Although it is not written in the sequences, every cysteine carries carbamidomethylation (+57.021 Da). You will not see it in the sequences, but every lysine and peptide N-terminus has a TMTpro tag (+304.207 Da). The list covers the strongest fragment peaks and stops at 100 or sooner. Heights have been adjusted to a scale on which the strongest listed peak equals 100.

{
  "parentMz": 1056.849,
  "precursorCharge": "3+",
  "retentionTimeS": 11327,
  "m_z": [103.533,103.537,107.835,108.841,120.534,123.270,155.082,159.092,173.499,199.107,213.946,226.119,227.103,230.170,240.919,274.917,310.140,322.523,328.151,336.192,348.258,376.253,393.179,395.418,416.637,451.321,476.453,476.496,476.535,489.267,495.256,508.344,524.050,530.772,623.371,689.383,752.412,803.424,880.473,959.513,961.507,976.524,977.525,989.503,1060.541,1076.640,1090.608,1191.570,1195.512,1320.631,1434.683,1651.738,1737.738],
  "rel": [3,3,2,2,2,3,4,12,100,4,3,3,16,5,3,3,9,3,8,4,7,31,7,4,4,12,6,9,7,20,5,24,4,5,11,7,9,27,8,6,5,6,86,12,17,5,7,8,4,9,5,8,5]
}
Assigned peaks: 155.08 [int. PG]; 159.09 [Imm-W]; 199.11 [int. PE-CO]; 226.12 [int. PGA]; 227.10 [int. PE]; 310.14 [int. PET-H2O]; 328.15 [int. PET]; 348.26 [a1]; 376.25 [b1]; 451.32 [y1]; 489.27 [y7(2+)]; 508.34 [y2]; 623.37 [y3]; 689.38 [b4]; 752.41 [y4]; 803.42 [b5]; 880.47 [y6]; 959.51 [y7-H2O]; 961.51 [a6]; 977.53 [y7]; 989.50 [b6]; 1060.54 [b7]; 1090.61 [y8]; 1320.63 [b9]
Peptide call: APSENWAMEGGTDPETTLPGAEDGK, confident, 99%
Mods: only the fixed ones
Calculated mass: 3167.5214 Da
Bond coverage: 13 of 24
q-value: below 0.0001
Taxon: Mus musculus
Residues whose order the peaks leave open: P2-E4, M8-E9, G10-T17, G20-A21

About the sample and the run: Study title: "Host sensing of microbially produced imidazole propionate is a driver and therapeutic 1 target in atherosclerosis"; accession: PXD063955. Sampled organism(s): Mus musculus. The digest was prepared with trypsin. Instrument = Orbitrap Fusion; fragmentation = HCD.